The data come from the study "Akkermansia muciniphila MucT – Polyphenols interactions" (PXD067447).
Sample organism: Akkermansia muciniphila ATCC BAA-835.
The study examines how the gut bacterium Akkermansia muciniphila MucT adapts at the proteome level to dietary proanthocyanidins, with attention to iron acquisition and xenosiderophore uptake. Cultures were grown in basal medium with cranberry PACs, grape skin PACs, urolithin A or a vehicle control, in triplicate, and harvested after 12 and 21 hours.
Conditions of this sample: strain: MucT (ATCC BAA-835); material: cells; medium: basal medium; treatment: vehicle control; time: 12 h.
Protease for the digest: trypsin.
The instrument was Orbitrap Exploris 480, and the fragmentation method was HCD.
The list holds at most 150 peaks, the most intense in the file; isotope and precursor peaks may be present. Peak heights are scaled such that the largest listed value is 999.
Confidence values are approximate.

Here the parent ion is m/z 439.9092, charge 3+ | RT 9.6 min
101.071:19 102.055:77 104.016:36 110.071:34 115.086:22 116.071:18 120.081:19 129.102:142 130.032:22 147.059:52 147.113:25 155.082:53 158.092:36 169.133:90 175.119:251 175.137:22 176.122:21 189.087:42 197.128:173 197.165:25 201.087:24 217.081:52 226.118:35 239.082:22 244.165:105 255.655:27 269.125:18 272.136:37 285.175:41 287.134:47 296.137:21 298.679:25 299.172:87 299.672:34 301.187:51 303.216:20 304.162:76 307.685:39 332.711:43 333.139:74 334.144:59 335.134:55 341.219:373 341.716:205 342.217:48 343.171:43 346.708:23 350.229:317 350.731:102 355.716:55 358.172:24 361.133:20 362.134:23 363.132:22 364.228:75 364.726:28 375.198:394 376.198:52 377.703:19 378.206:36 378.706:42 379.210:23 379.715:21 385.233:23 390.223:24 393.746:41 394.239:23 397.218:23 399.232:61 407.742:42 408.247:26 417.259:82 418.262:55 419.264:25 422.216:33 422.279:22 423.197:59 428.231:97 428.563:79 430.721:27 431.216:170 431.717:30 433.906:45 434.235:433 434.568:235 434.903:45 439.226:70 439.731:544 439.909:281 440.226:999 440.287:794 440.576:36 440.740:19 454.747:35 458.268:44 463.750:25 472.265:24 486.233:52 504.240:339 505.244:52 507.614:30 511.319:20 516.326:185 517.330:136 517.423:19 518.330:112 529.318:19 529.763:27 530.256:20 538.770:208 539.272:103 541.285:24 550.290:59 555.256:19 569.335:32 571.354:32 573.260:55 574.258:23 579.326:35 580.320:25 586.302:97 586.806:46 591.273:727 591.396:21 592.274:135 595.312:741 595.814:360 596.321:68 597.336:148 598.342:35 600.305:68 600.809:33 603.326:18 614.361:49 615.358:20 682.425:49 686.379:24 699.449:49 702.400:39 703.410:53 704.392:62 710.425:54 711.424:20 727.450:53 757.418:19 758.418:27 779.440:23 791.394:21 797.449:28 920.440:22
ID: KIRESLSEAER
How sure: 99%
Modified residues: none
Elemental formula: C54H96N18O20
Monoisotopic mass: 1316.7048 Da
Matched intensity: 46%
Assigned peaks: y10^2+ 595.312, y5 591.273, precursor-NH3^3+ 434.235, y3 375.198, y10^2+ isotope 595.814, y4 504.240, precursor^3+ 439.909, y1 175.119, precursor-NH3^3+ isotope 434.568, y9^2+ 538.770, b5-NH3 597.336, y5 isotope 592.274, y9^2+ isotope 539.272, y10-H2O^2+ 586.302, b5-NH3^2+ 299.172, immonium E 102.055, y2 304.162, b6^2+ 364.228, y10^2+ 2nd isotope 596.321, b7-NH3^2+ 399.232, y5-H2O 573.260, b6-NH3^2+ 355.716, b6-NH3 710.425, b6 727.450, ES internal 217.081, y3 isotope 376.198, y4-H2O 486.233, y4 isotope 505.244, b5 614.361, a6 699.449, y2-NH3 287.134, y10-H2O^2+ isotope 586.806, precursor-H2O^3+ 433.906, precursor-NH3^3+ 2nd isotope 434.903, ES-CO internal 189.087, b7^2+ 407.742, b5^2+ 307.685, y1-NH3 158.092, b5-NH3 isotope 598.342, b5-NH3^2+ isotope 299.672, b6^2+ isotope 364.726, b7-NH3 797.449, y9-H2O^2+ 529.763, b4-NH3^2+ 255.655, b7^2+ isotope 408.247, b8-NH3^2+ 463.750, b5-H2O^2+ 298.679, y3-NH3 358.172, EA internal 201.087, b8^2+ 472.265, y5-H2O isotope 574.258, y8 920.440, y7 791.394, y5^2+ 296.137, y1 isotope 176.122, y9-NH3^2+ 530.256, b6-NH3 isotope 711.424